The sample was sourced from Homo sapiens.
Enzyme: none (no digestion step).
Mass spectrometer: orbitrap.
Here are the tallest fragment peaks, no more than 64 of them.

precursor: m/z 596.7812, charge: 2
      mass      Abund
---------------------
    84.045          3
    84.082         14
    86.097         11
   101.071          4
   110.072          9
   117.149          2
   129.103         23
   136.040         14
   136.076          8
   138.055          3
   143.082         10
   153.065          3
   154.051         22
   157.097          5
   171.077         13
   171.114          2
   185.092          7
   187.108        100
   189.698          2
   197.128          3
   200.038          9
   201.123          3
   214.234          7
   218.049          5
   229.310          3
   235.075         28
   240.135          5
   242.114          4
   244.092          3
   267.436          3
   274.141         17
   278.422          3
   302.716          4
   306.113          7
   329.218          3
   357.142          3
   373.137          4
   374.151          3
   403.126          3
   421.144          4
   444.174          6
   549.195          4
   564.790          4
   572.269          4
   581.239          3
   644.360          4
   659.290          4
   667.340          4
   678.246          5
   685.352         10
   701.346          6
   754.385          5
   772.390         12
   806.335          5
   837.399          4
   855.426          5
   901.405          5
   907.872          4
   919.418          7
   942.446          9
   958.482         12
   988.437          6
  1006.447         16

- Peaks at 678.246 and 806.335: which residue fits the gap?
  Here the gap is 128.089, a match for lysine (K) with its residue mass of 128.095.

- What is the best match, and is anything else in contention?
  SM[Oxidation]ADQEKISPA (prob. 0.99)

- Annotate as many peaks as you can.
    84.045 imm. E-H2O
  84.082 imm. K-NH3
  86.097 imm. L/I
  101.071 imm. Q
  157.097 SP-CO internal
  171.077 b2-CH4SO
  185.092 SP internal
  187.108 y2
  201.123 IS internal
  235.075 b2
  242.114 b3-CH4SO
  244.092 DQ internal
  274.141 y3
  306.113 b3
  329.218 KIS internal
  357.142 b4-CH4SO
  373.137 DQE internal
  403.126 b4-H2O
  421.144 b4
  444.174 ADQE internal
  549.195 b5
  644.360 y6
  678.246 b6
  806.335 b7
  855.426 b8-CH4SO
  901.405 b8-H2O
  919.418 b8
  958.482 y9
  988.437 b9-H2O
  1006.447 b9

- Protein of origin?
  Pyrroline-5-carboxylate reductase 2 (PYCR2, Q96C36), residues 270 to 280.